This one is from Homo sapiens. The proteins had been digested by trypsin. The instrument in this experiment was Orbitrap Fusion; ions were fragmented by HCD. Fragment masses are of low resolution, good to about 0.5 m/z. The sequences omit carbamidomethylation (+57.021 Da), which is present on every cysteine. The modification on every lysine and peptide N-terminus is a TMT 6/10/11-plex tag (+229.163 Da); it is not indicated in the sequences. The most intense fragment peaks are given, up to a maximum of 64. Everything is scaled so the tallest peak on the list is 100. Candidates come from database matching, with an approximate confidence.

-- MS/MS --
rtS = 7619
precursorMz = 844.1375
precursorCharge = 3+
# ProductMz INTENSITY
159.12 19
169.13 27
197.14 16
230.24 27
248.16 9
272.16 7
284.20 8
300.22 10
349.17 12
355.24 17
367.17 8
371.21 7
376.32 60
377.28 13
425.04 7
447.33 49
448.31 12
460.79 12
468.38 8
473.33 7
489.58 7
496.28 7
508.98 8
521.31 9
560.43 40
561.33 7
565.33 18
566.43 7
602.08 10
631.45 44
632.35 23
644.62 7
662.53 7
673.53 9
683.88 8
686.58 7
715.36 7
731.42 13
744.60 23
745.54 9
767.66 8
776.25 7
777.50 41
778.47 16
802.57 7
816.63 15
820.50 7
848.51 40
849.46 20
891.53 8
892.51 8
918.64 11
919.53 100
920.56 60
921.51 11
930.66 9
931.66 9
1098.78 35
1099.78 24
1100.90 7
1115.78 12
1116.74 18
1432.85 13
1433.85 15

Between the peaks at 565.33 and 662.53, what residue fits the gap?
The gap equals 97.20 and corresponds to proline (P), which has a residue mass of 97.05.

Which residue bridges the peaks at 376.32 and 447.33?
The gap equals 71.01 and corresponds to alanine (A), which has a residue mass of 71.04.

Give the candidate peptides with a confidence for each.
FSTPDAAPVSTEPAWLALAK (confidence 99%)

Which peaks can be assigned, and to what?
159.12 -> W immonium, 376.32 -> y1, 447.33 -> y2, 448.31 -> y2+i, 508.98 -> b8²⁺, 560.43 -> y3, 561.33 -> y3+i, 565.33 -> b3, 566.43 -> b3+i, 602.08 -> b10²⁺, 631.45 -> y4, 632.35 -> y4+i, 662.53 -> b4, 744.60 -> y5, 745.54 -> y5+i, 777.50 -> b5, 778.47 -> b5+i, 820.50 -> a6, 848.51 -> b6, 849.46 -> b6+i, 891.53 -> a7, 919.53 -> b7, 920.56 -> b7+i, 930.66 -> y6, 1098.78 -> y8, 1099.78 -> y8+i, 1115.78 -> b9, 1432.85 -> b12

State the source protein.
Capping protein-inhibiting regulator of actin dynamics (CRACD, Q6ZU35), residues 1200 to 1219.